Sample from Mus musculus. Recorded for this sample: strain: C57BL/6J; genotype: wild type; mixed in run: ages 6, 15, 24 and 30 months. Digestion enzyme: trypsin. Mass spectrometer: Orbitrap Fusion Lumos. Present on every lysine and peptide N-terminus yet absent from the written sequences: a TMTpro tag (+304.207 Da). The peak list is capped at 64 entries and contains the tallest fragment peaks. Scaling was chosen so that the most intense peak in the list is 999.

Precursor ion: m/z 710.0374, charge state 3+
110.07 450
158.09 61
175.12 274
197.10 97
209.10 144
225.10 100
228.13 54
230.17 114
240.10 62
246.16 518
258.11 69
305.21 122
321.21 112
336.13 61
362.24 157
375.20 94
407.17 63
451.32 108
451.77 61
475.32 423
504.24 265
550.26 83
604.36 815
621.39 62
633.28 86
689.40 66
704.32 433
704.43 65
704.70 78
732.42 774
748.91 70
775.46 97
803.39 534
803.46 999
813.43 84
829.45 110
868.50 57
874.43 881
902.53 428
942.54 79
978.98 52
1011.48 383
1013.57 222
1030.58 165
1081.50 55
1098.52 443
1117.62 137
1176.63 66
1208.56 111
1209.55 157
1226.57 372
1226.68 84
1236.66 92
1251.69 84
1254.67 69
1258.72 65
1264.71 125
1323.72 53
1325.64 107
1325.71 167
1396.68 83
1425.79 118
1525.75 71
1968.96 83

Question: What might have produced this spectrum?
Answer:
1. GIEQAVQSHAVAEEEAR	99%

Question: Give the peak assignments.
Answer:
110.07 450 immonium H
158.09 61 y1-17
175.12 274 y1
197.10 97 internal SH-28
209.10 144 internal HA
225.10 100 internal SH
228.13 54 internal VQ
230.17 114 ?
240.10 62 internal EQ-18
246.16 518 y2
258.11 69 internal EQ
305.21 122 intact tag
321.21 112 ?
336.13 61 ?
362.24 157 b1
375.20 94 y3
407.17 63 ?
451.32 108 ?
451.77 61 ?
475.32 423 b2
504.24 265 y4
550.26 83 ?
604.36 815 b3
621.39 62 ?
633.28 86 y5
689.40 66 ?
704.32 433 y6
704.43 65 a4
704.70 78 ?
732.42 774 b4
748.91 70 ?
775.46 97 a5
803.39 534 y7
803.46 999 b5
813.43 84 ?
829.45 110 ?
868.50 57 ?
874.43 881 y8
902.53 428 b6
942.54 79 ?
978.98 52 ?
1011.48 383 y9
1013.57 222 ?
1030.58 165 b7
1081.50 55 y10-17
1098.52 443 y10
1117.62 137 b8
1176.63 66 ?
1208.56 111 y11-18
1209.55 157 y11-17
1226.57 372 y11
1226.68 84 a9
1236.66 92 b9-18
1251.69 84 ?
1254.67 69 b9
1258.72 65 ?
1264.71 125 ?
1323.72 53 ?
1325.64 107 y12
1325.71 167 b10
1396.68 83 y13
1425.79 118 ?
1525.75 71 ?
1968.96 83 ?

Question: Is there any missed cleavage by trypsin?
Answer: Missed sites: 0.